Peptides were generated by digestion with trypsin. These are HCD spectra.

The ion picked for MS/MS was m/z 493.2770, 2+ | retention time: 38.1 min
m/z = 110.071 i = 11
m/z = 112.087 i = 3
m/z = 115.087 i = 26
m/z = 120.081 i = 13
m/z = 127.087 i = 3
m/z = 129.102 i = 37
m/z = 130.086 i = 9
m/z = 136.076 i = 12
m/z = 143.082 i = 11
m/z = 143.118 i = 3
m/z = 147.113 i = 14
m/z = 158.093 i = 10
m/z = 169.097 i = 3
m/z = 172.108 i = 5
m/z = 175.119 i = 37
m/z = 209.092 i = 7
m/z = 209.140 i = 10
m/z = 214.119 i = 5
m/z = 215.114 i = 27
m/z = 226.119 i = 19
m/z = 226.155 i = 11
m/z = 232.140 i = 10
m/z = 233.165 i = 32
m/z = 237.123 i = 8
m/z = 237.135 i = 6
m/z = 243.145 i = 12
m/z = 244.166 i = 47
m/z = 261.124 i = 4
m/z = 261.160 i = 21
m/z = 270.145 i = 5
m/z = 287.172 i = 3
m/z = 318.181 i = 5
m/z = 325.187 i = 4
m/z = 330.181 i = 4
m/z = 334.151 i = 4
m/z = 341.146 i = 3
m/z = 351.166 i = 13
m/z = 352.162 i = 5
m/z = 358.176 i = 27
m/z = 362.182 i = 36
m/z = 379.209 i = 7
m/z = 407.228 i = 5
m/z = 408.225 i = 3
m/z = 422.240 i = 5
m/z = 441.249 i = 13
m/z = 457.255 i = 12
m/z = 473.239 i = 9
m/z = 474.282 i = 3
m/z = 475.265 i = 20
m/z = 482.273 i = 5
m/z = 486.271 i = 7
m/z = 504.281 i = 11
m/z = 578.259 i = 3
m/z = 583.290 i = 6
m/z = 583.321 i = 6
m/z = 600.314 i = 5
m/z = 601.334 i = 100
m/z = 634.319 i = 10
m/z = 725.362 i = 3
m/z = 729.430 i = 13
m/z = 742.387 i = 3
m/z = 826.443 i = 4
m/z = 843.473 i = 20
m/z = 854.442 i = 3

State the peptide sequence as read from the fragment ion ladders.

Precursor record: m/z 493.2770 | charge 2+ | neutral mass 984.539 Da.

Reading from the C-terminal end, the y series starts at water plus a proton (19.018):
y1 147.113: +128.095 = K
y2 244.166: +97.053 = P
y3 407.228: +163.062 = Y
y4 504.281: +97.053 = P
y5 601.334: +97.053 = P
y6 729.430: +128.096 = K
y7 843.473: +114.043 = N
From: last y ion; to: whole peptide (MH+); difference: 142.07 = tentatively A + A

b ions, from the N-terminus, starting at a proton (1.007):
b? 143.082: +142.075 = tentatively A + A
b? 482.273: +339.191 = an unread stretch
b? 742.387: +260.114 = perhaps L/I + M(+15.99), or P + Y (order unknown)
From the last b ion to the whole peptide (MH+, less water): 225.15 = perhaps K + P (order unknown)

Result: <gap 142.075>NKPPYPK, incomplete where a mass is shown.

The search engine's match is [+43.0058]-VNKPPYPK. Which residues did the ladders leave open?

142.075 Da is [+43.0058]-V, whose residues add up to 142.074.
Calculated mass 984.539 Da; observed 984.539 Da.

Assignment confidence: 0.99
Ions assigned:
a1: 115.09
y1-H2O: 129.10
y1-NH3: 130.09
imm Y: 136.08
b1: 143.08
y1: 147.11
y2-H2O: 226.16
y2: 244.17
int. PPY: 358.18
y3: 407.23
y7 2+: 422.24
b4: 482.27
y4-H2O: 486.27
y4: 504.28
y5: 601.33
b6-NH3: 725.36
y6: 729.43
b6: 742.39
y7-NH3: 826.44
y7: 843.47